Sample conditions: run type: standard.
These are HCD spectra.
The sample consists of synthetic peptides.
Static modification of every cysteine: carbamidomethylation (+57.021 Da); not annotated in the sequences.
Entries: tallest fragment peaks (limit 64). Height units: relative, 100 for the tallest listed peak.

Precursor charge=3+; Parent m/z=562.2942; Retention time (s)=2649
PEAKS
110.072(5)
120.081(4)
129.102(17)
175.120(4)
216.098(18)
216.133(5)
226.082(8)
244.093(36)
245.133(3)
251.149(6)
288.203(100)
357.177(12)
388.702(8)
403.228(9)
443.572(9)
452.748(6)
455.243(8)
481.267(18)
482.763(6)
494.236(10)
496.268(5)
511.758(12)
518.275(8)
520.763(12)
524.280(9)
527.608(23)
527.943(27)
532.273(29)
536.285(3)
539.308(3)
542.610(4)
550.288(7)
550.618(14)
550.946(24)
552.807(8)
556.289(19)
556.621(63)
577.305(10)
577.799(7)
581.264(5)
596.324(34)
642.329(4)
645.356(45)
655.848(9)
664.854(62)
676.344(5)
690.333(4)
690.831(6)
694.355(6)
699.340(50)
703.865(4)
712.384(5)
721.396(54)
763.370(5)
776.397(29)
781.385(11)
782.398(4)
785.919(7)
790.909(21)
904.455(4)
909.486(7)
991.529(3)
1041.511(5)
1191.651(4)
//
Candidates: {"NELHSLSKMLEDLR": "99%"}
PTMs: none; Molecular formula: C71H121N21O24S; Calculated mass: 1683.8614 Da; Share of listed intensity explained: 80%; Measured neutral mass: 1683.861 Da; Residues whose order the peaks leave open: none
Explained peaks: y2 = 288.203, precursor-NH3^3 = 556.621, y11^2 = 664.854, y12^2 = 721.396, b12^2 = 699.340, y5 = 645.356, b2 = 244.093, y10^2 = 596.324, y6 = 776.397, y4 = 532.273, precursor-H2O^3 = 556.289, a2 = 216.098, y12^3 = 481.267, b9^2 = 520.763, b3 = 357.177, b9-H2O^2 = 511.758, b7 = 781.385, b4 = 494.236, b10^2 = 577.305, y13^3 = 524.280, y3 = 403.228, y11-H2O^2 = 655.848, y11^3 = 443.572, b8^2 = 455.243, b2-H2O = 226.082, y6^2 = 388.702, y9^2 = 552.807, b8 = 909.486, y13^2 = 785.919, b12-NH3^2 = 690.831, b6 = 694.355, y7^2 = 452.748, internal LH = 251.149, Imm-H = 110.072, internal SK = 216.133, y12-H2O^2 = 712.384, b6-H2O = 676.344, y8^2 = 496.268, b7-H2O = 763.370, b5 = 581.264, y1 = 175.120, b12-H2O^2 = 690.333, y8 = 991.529, internal ML = 245.133